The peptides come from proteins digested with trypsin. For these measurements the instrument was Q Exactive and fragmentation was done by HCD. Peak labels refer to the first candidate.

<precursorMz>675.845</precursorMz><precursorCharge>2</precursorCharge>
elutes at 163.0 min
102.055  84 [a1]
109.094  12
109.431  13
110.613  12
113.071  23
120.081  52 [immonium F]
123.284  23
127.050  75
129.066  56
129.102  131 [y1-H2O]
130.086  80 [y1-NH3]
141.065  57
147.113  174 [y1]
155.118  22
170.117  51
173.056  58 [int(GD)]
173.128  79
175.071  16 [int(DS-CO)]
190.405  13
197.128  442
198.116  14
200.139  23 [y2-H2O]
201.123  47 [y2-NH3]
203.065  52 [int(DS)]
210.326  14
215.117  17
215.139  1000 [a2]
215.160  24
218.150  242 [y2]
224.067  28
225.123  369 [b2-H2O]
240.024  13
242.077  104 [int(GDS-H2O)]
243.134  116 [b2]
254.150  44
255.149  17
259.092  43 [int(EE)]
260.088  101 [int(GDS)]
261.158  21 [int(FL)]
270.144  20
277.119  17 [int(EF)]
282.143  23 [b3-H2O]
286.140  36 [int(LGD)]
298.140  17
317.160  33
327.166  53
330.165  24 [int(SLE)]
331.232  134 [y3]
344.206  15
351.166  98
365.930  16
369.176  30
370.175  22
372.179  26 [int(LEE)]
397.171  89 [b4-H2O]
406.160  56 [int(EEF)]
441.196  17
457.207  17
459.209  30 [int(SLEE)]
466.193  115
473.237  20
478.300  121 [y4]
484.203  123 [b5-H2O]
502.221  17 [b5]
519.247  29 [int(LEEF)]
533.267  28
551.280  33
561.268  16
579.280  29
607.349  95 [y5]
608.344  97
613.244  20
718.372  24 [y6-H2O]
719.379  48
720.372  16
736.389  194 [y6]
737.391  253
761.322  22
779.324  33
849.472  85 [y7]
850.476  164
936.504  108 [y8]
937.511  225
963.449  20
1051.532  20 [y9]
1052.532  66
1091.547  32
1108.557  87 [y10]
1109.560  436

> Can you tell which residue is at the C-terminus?
Lysine [K].

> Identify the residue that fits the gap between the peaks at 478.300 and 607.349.
It works out to 129.049, which fits glutamate (E) (residue mass 129.043).

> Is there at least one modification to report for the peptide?
No reportable modification.

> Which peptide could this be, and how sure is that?
ELGDSLEEFLAK - 99%

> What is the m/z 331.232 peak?
For m/z 331.232, the assignment is y3: the last 3 residues (LAK), charge 1+.

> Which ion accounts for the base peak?
m/z 215.139 represents a2, namely the first 2 residues (EL), charge 1+, minus CO.

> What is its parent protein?
Sedoheptulose-1,7-bisphosphatase, chloroplastic (LOC112284004, A9U222), residues 81 to 92 (shared; other genes: 2).

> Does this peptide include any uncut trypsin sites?
No missed sites.